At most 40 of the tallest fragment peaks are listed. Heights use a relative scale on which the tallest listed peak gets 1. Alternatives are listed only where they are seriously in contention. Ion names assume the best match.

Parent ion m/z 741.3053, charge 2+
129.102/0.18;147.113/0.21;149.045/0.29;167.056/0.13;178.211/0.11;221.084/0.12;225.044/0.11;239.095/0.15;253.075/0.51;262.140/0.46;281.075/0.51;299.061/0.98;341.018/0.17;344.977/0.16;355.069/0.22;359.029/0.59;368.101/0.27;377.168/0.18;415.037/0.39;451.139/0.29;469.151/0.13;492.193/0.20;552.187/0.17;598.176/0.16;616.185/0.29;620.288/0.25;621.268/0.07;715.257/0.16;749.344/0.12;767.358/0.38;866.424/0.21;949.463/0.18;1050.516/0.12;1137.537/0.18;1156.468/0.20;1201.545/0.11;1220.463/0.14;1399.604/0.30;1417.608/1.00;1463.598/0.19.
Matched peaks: 147.113 (y1 +K), 262.140 (y2 +D), 377.168 (y3 +D), 492.193 (y4 +D), 620.288 (y5 +K), 767.358 (y6 +F), 866.424 (y7 +V), 1201.545 (y10 +STM(ox)), 281.075 (b2 +C(pyrocam)H), 368.101 (b3 +S), 469.151 (b4 +T), 616.185 (b5 +M(ox)), 715.257 (b6 +V), 1220.463 (b10), 129.102 (y1-H2O), 749.344 (y6-H2O), 949.463 (y8-CH4SO), 1050.516 (y9-CH4SO), 1137.537 (y10-CH4SO), 451.139 (b4-H2O), 552.187 (b5-CH4SO), 598.176 (b5-H2O), 1156.468 (b10-CH4SO), 253.075 (a2)
Candidate: C(pyrocam)HSTM(ox)VFKDDDK
Confidence: 0.75
Observed mass: 1480.596 Da

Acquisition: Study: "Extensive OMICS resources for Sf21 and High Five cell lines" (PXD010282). The study covers Spodoptera frugiperda and Trichoplusia ni. Sample conditions: strain: High Five; material: cells; extract: tryptic peptides, high pH reversed-phase prefractionated; method: MaxQuant Andromeda peak list, HCD FTMS. Digestion: trypsin. The peak lists were processed by MaxQuant, which moves fragments of known charge to their 1+ m/z.